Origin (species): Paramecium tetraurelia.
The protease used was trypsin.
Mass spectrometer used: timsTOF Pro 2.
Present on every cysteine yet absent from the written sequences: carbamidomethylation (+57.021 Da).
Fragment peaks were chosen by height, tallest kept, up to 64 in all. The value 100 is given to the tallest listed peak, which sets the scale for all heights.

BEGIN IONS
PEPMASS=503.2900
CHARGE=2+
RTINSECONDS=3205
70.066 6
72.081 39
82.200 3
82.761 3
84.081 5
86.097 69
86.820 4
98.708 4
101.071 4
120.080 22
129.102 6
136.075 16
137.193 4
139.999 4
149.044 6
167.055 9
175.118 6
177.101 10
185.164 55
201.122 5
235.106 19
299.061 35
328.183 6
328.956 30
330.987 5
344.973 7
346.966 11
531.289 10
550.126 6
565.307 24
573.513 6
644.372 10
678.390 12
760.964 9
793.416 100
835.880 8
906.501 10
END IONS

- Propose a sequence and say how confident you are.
  1. VLDIYNIR [0.99]

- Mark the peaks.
  imm(V) (72.08), imm(L/I) (86.10), imm(Y) (136.08), y1 (175.12), a2 (185.16), b3 (328.18), y4 (565.31), y5 (678.39), y6 (793.42), y7 (906.50)

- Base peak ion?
  The peak at m/z 793.416 is the ion y6, which here means the last 6 residues (DIYNIR), charge 1+.

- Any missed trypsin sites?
  Zero missed sites.